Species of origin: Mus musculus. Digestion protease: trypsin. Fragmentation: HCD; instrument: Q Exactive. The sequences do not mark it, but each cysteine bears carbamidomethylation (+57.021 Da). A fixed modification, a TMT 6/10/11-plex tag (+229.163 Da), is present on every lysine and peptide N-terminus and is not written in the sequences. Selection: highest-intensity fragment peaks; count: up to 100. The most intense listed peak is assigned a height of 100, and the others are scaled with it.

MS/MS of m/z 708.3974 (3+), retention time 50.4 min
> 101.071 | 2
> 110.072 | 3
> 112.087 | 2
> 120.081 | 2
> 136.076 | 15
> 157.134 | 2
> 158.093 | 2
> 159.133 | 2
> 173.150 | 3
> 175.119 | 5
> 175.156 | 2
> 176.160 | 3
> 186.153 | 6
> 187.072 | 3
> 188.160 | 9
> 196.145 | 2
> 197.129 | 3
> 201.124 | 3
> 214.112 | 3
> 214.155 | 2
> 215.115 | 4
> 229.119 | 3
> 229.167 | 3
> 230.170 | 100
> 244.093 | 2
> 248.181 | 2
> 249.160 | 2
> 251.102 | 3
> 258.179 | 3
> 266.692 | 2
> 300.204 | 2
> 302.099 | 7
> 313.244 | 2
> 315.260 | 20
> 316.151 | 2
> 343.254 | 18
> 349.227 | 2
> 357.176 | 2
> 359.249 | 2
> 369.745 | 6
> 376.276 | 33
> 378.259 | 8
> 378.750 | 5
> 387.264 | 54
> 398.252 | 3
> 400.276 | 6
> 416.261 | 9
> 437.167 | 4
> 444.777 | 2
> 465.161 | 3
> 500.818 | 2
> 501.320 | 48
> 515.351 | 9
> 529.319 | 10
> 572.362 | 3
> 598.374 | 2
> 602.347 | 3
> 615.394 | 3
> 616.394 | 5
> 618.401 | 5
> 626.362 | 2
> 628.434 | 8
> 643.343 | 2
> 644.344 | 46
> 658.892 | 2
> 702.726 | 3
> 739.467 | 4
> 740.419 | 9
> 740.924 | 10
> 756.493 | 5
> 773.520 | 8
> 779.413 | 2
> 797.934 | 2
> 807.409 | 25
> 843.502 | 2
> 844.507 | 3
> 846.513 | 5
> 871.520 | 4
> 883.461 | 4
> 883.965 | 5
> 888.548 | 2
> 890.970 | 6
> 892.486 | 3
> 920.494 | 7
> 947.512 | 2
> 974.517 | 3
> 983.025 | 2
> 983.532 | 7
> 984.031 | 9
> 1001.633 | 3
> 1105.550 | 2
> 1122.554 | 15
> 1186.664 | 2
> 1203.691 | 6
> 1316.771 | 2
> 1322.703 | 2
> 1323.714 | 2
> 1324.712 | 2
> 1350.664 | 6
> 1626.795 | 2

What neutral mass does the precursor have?
2122.170 Da [(m/z − 1.00728) × 3].

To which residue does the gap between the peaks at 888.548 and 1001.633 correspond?
They sit 113.085 apart, and that matches leucine or isoleucine (L/I) (residue mass 113.084).

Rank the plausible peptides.
IGEDYISDLDQLRK
Probability correct: 0.99

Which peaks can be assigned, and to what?
101.071 imm(Q) | 112.087 imm(R-17) | 136.076 imm(Y) | 187.072 int GE | 201.124 int IS | 229.119 int DL | 230.170 intact tag | 244.093 int DQ | 258.179 y2-17(2+) | 266.692 y2(2+) | 302.099 int GED | 315.260 a1 | 316.151 int ISD | 343.254 b1 | 357.176 int LDQ | 359.249 y1-17 | 376.276 y1 | 378.750 y4-17(2+) | 387.264 y4(2+) | 398.252 int QLR | 400.276 b2 | 444.777 y5(2+) | 465.161 int GEDY | 501.320 y6(2+) | 515.351 y2-17 | 529.319 b3 | 602.347 y8(2+) | 628.434 y3-17 | 644.344 b4 | 658.892 y9(2+) | 702.726 parent-17(3+) | 740.419 y10(2+) | 740.924 y10(2+) iso1 | 756.493 y4-17 | 773.520 y4 | 779.413 a5 | 797.934 y11(2+) | 807.409 b5 | 871.520 y5-17 | 888.548 y5 | 890.970 y13(2+) | 920.494 b6 | 1001.633 y6 | 1122.554 b8 | 1186.664 y8-17 | 1203.691 y8 | 1316.771 y9 | 1350.664 b10

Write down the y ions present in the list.
y1, y2, y4, y5, y6, y8, y9, y10, y11 and y13.

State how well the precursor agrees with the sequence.
That is an error of +1.3 ppm, since the calculated m/z is 708.3965.

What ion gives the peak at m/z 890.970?
The identity of the m/z 890.970 peak is y13(2+): the last 13 residues (GEDYISDLDQLRK), charge 2+.

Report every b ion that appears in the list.
b1, b2, b3, b4, b5, b6, b8 and b10.